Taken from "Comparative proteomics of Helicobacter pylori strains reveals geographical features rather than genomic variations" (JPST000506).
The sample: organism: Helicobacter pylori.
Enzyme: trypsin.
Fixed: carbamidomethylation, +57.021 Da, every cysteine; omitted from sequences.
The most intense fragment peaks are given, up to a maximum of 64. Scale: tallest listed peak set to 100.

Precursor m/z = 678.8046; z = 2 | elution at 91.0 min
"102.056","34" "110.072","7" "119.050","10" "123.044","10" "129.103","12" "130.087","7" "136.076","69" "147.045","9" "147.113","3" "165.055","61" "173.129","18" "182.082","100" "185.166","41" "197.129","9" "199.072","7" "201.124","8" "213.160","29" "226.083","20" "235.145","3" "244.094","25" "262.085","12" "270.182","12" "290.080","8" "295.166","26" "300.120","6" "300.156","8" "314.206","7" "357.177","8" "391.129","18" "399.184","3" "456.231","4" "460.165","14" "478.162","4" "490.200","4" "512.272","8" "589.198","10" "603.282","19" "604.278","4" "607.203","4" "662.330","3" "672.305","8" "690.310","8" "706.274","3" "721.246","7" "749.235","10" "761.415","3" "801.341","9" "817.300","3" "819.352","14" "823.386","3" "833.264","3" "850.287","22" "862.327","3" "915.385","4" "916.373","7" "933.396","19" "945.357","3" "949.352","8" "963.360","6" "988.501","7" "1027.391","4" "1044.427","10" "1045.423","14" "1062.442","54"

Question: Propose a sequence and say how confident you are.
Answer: IVTCESENEIY (99%)

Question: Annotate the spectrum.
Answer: 182.082 (y1+), 295.166 (y2+), 213.160 (b2+), 314.206 (b3+), 603.282 (b5+), 690.310 (b6+), 819.352 (b7+), 933.396 (b8+), 1062.442 (b9+), 456.231 (b4-H2O+), 672.305 (b6-H2O+), 801.341 (b7-H2O+), 915.385 (b8-H2O+), 916.373 (b8-NH3+), 1044.427 (b9-H2O+), 1045.423 (b9-NH3+), 185.166 (a2+), 173.129 (internal VT-CO), 201.124 (internal VT), 226.083 (internal EN-H2O), 244.094 (internal EN), 262.085 (internal TC), 290.080 (internal CE), 357.177 (internal NEI), 391.129 (internal TCE), 460.165 (internal ESEN), 478.162 (internal TCES), 490.200 (internal VTCE), 102.056 (imm(E)), 136.076 (imm(Y))

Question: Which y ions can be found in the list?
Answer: y1 and y2.

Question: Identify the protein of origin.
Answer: Large ribosomal subunit protein uL16 (rplP, P56041, Helicobacter pylori), residues 131 to 141.

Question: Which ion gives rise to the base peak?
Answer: The peak at m/z 182.082 is y1+: the last residue (Y), charge 1+.

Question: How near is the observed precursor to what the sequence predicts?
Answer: m/z (calc) = 678.8030; error = +2.3 ppm.